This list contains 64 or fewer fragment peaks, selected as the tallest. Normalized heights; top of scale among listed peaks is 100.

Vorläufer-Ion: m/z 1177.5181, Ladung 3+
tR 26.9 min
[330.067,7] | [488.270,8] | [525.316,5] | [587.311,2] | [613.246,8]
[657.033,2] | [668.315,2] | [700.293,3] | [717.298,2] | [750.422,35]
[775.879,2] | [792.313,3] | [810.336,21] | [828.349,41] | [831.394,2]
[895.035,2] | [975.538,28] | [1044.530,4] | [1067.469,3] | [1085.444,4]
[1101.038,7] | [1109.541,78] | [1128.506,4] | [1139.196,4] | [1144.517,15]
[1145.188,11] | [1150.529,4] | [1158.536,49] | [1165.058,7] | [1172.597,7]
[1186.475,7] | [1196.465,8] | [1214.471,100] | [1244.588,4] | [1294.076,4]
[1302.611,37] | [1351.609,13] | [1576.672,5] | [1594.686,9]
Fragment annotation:
y4: 525.316
y6: 750.422
y8: 975.538
y8++: 488.270
y21++: 1158.536
y24++: 1351.609
b6: 613.246
b7: 700.293
b8: 828.349
b10: 1085.444
b11: 1214.471
b15: 1594.686
y11-H3PO4: 1172.597
y14-H3PO4++: 775.879
y21-H3PO4++: 1109.541
y23-H2O++: 1294.076
y24-H3PO4++: 1302.611
b8-H2O: 810.336
b11-H2O: 1196.465
b15-H2O: 1576.672
a11: 1186.475
parent-H3PO4+++: 1144.517
Likeliest peptide: HSSVSDSQPC(+57.02)EPPSVGTEYSQGAS(+79.97)PQPQHQLK selected as M+1
How sure: 70%
Alternatives: HSSVSDSQPC(+57.02)EPPSVGTEYS(+79.97)QGASPQPQHQLK selected as M+1 - 15%; other - 15%
Too few site-determining ions to place the modification firmly.
From protein: Homeobox protein cut-like 1 (CUX1, P39880)
Protein positions: 1214-1245
Taxon: Homo sapiens
Measured neutral mass: 3529.532 Da (M+1 peak)

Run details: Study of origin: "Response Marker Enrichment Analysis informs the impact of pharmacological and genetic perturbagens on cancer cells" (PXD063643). Derived from Homo sapiens. Sample conditions: strain: P31/FUJ; material: acute myeloid leukaemia cell line cells; health: acute myeloid leukaemia; treatment: cytarabine; dose: 2 µM; time: 24 h; extract: phosphopeptide enrichment (TiO2). The protease used was trypsin. Data were collected on Q Exactive.